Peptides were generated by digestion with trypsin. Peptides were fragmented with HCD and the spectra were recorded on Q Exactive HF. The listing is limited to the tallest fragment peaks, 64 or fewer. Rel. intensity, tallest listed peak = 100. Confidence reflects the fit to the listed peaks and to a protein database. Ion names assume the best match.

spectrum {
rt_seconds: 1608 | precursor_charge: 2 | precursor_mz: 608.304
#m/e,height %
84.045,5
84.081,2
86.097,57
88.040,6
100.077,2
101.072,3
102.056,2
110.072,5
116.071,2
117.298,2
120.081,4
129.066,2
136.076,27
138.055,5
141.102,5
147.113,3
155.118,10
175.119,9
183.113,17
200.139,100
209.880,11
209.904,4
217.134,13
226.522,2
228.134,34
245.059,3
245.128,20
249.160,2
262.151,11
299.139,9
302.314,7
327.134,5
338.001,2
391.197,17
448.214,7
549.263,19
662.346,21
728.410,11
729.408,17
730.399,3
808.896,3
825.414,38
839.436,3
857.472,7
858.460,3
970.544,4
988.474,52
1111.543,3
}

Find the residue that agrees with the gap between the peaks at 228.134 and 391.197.
The observed gap, 163.063, agrees with the residue mass of tyrosine (Y), 163.063.

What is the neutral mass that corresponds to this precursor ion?
1214.593 Da, i.e. (m/z − 1.00728) × 2.

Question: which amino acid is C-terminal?
Arginine, symbol R.

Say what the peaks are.
175.12 [y1], 262.15 [y2], 448.21 [y4], 549.26 [y5], 662.35 [y6], 988.47 [y8], 228.13 [b2], 391.20 [b3], 825.41 [b7], 200.14 [a2], 299.14 [YY-CO internal], 327.13 [YY internal], 84.05 [imm E-H2O], 86.10 [imm L/I], 102.06 [imm E], 136.08 [imm Y]

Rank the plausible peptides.
NIYYITGESR
Reliability: 0.99

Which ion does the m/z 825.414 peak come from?
The ion observed at m/z 825.414 is b7. It represents the first 7 residues (NIYYITG), charge 1+.

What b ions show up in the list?
b2, b3 and b7.

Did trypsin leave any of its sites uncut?
The peptide contains none.

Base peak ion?
m/z 200.139 is assigned as a2, that is, the first 2 residues (NI), charge 1+, minus CO.